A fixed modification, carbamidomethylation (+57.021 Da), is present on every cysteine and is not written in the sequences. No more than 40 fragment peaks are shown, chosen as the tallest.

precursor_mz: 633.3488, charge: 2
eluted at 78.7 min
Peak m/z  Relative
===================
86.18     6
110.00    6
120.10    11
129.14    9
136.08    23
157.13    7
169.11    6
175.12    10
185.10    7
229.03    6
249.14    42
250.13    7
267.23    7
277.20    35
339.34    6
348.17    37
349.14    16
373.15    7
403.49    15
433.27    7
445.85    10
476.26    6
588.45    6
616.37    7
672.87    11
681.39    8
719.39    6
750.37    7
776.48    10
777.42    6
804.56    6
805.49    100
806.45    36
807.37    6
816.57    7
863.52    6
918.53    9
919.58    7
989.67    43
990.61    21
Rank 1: YIALPGESIFR
Conf.: probable
Competing matches: none
Theoretical neutral mass: 1264.6816 Da
Precursor mass error: +1.2 ppm
Share of listed intensity explained: 66%
Backbone bonds with an ion: 4 of 10
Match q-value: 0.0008
Taxon: Toxoplasma gondii
Order not fixed by the main ion series: Y1-I2, P5-F10
Peak annotations: 86.18 is Imm-L/I, 120.10 is Imm-F, 157.13 is y1-18, 175.12 is y1, 249.14 is a2, 277.20 is b2, 348.17 is b3, 403.49 is y7^2, 433.27 is a4, 805.49 is y7, 806.45 is y7 iso1, 918.53 is y8, 919.58 is y8 iso1, 989.67 is y9, 990.61 is y9 iso1

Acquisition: Derived from Toxoplasma gondii. The sample was digested using trypsin. MS used: Orbitrap Eclipse. MS2 resolution: low (0.5 m/z tolerance).